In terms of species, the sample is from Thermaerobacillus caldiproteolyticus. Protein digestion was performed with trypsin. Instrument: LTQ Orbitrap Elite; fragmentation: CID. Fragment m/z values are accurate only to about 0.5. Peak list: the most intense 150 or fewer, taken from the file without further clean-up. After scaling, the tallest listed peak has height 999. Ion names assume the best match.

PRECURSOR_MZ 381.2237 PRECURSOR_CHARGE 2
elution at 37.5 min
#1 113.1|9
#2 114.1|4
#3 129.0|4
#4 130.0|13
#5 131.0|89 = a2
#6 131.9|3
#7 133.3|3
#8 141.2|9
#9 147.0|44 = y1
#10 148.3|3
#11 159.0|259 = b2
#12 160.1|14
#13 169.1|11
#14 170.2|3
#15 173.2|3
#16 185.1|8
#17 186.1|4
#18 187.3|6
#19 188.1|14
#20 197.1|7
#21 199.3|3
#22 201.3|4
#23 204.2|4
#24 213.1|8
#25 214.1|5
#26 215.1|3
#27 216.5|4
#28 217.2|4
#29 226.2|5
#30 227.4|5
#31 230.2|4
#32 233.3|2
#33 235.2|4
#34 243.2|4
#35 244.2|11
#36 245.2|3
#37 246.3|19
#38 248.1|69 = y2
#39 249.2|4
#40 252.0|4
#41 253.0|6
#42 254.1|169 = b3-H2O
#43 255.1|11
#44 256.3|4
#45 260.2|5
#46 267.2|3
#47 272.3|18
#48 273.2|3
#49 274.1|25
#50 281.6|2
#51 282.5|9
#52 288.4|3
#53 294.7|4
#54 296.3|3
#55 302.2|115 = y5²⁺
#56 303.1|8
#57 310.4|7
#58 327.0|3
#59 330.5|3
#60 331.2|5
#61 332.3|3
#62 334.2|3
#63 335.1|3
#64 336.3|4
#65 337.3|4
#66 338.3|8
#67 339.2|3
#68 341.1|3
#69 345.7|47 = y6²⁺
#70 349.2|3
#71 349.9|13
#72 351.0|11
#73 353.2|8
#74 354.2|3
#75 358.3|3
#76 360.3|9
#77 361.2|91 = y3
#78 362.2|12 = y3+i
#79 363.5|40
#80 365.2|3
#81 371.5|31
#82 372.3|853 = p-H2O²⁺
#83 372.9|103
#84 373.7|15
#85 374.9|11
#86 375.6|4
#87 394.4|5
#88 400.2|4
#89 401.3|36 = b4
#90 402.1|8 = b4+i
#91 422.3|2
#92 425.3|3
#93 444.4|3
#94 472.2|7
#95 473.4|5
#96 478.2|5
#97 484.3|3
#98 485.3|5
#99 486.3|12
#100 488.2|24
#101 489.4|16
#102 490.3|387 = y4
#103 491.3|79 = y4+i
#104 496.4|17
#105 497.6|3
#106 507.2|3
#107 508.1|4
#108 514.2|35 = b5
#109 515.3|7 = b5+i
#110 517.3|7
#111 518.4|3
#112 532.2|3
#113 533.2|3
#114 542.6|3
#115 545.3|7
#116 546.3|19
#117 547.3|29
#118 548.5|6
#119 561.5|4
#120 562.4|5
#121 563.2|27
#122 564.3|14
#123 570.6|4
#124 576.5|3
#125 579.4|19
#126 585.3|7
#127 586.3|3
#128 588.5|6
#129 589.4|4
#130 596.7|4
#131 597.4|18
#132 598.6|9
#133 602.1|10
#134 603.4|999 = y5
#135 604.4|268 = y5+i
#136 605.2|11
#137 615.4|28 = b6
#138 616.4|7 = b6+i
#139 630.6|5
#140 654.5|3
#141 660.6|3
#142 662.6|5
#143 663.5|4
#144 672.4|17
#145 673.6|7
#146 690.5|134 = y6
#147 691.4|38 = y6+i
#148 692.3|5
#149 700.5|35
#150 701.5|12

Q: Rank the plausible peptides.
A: ASIELTK
How sure: 99%

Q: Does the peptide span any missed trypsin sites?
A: Zero missed sites.

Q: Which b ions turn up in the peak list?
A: b2, b4, b5 and b6.

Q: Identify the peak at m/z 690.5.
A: m/z 690.5 is identified as y6, representing the last 6 residues (SIELTK), charge 1+.